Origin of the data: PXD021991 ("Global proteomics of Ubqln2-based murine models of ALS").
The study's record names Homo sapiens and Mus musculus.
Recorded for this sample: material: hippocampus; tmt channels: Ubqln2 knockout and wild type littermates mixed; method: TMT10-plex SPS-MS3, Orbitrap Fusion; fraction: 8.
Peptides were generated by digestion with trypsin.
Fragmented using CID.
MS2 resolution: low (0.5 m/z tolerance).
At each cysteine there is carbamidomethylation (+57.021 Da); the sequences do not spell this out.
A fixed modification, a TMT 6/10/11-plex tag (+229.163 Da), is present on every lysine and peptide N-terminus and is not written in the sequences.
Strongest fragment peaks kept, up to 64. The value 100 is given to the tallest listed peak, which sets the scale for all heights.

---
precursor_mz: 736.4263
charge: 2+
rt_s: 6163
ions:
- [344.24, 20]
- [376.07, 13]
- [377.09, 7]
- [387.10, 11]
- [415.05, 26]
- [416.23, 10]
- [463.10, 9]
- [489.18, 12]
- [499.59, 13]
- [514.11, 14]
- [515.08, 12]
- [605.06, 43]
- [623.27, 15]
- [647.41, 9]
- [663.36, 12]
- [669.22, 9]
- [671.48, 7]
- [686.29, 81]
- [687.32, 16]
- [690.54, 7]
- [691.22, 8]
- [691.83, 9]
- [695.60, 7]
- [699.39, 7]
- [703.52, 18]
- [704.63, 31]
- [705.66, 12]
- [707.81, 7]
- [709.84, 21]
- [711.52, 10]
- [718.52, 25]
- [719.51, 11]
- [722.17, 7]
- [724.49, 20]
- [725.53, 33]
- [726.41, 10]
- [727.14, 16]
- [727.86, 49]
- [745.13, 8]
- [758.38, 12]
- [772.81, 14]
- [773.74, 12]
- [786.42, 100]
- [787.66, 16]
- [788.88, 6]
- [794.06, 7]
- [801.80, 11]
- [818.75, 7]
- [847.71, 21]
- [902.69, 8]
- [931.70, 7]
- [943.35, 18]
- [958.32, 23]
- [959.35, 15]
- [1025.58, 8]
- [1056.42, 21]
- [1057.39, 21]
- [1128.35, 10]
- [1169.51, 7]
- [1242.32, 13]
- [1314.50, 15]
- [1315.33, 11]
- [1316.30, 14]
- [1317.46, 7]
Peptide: NAVGDSLGILQR (confidence 0.99)
Modified residues: only the fixed ones
Chemical formula: C60[13C]4H111N18[15N]O20
Mass error: +1.6 ppm
Share of listed intensity explained: 40%
Bonds covered: 8 of 11
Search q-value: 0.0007
Labelled peaks:
344.24	b1
387.10	a2
415.05	b2
514.11	b3
669.22	b5-NH3
686.29	b5
687.32	b5 iso1
699.39	y6
727.14	parent-H2O(2+)
745.13	a6
786.42	y7
943.35	b8
958.32	y9
959.35	y9 iso1
1056.42	b9
1057.39	y10
1128.35	y11
1169.51	b10